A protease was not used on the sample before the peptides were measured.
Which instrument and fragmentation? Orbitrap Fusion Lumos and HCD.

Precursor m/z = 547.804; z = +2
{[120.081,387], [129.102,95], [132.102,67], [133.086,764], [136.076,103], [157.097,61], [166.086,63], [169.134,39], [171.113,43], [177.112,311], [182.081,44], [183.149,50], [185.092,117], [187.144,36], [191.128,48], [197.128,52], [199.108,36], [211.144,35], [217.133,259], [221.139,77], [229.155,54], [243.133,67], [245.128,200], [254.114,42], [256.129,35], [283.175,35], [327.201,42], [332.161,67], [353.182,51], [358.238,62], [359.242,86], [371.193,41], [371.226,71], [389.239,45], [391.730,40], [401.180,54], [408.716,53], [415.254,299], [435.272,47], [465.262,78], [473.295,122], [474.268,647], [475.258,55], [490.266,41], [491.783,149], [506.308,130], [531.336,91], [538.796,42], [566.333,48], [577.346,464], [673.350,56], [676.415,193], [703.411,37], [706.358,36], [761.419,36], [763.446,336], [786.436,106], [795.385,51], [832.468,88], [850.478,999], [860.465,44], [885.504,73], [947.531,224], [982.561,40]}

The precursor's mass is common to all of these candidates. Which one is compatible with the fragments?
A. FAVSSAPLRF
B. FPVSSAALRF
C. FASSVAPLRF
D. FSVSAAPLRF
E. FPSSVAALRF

FPSSVAALRF, labeled E. Matching the b and y ions to the spectrum gives 5 for A, 9 for B, 5 for C, 6 for D and 12 for E.

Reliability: 0.99
Explained peaks:
166.086  y1
435.272  y3
506.308  y4
577.346  y5
676.415  y6
763.446  y7
850.478  y8
947.531  y9
474.268  y9++
245.128  b2
332.161  b3
465.262  b9++
832.468  y8-H2O
401.180  b4-H2O
217.133  a2
538.796  p-H2O++
157.097  int(PS-CO)
171.113  int(VA)
185.092  int(PS)
371.193  int(PSSV)
120.081  F immonium